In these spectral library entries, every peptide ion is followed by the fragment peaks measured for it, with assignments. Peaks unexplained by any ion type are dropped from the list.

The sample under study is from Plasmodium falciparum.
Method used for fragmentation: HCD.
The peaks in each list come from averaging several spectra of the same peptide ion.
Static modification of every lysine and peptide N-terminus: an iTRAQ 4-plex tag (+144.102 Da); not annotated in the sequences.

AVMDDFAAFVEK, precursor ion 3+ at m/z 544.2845
145.108; 9.3 <intact tag>
188.151; 1.9 <a1+>
191.118; 11.7 <internal-FA-CO>
201.124; 4.3 <internal-VE-CO>
216.146; 6.7 <b1+>
219.114; 8.3 <internal-FA>
219.150; 15.9 <internal-FV-CO>
229.119; 2.5 <internal-VE>
247.145; 4.7 <internal-FV>
260.168; 2.8 <y3++>
287.221; 2.9 <a2+>
291.216; 85.3 <y1+>
315.216; 15.3 <b2+>
402.249; 29.7 <y2-H2O+>
418.258; 5.0 <a3+>
420.259; 72.3 <y2+>
501.317; 2.6 <y3-H2O+>
519.328; 56.1 <y3+>
561.284; 20.4 <b4+>
666.397; 31.1 <y4+>
676.312; 100.0 <b5+>
737.435; 16.3 <y5+>
808.471; 3.6 <y6+>
823.381; 44.2 <b6+>
894.418; 27.8 <b7+>
965.455; 17.3 <b8+>
Assignment confidence: 0.99

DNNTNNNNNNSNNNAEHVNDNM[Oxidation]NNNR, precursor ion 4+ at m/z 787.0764
110.072; 81.8 <immonium H>
229.094; 81.4 <internal-NN>
230.078; 38.0 <internal-ND>
260.137; 32.1 <b1+>
289.163; 41.4 <y2+>
374.181; 38.0 <b2+>
403.206; 30.6 <y3+>
488.224; 100.0 <b3+>
571.263; 44.0 <b4-H2O+>
589.272; 56.6 <b4+>
703.314; 66.8 <b5+>
704.307; 41.4 <b5+ isotope>
714.332; 38.1 <y6-CH4SO+>
778.332; 28.2 <y6+>
779.325; 33.0 <y13++>
817.359; 46.6 <b6+>
818.351; 34.2 <b6+ isotope>
893.364; 32.7 <y7+>
928.372; 22.9 <y16-NH3++>
931.401; 23.1 <b7+>
943.403; 70.7 <y8-CH4SO+>
944.394; 49.3 <y8-CH4SO+ isotope>
1007.399; 52.0 <y8+>
1042.469; 35.4 <y9-CH4SO+>
1106.465; 34.1 <y9+>
1179.524; 31.1 <y10-CH4SO+>
Assignment confidence: 0.99